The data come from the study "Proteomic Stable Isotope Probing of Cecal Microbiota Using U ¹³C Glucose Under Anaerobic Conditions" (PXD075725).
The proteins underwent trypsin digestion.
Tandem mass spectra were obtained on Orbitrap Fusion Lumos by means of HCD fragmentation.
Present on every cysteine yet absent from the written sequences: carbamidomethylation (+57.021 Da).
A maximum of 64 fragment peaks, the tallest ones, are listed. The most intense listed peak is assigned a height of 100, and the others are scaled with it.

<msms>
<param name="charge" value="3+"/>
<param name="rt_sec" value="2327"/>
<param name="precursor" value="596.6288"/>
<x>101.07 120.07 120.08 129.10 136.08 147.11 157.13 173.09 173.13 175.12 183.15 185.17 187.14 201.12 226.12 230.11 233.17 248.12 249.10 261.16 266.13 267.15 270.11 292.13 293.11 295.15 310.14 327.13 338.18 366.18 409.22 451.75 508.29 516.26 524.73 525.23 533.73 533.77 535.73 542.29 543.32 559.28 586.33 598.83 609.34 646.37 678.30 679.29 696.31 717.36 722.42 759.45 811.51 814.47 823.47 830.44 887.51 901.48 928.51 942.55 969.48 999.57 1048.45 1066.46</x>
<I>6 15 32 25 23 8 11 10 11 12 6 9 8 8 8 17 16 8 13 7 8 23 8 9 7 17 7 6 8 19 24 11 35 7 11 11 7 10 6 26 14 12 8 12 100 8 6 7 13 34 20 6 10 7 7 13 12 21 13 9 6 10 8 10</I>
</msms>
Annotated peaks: no assignments
Possible identities: no reliable match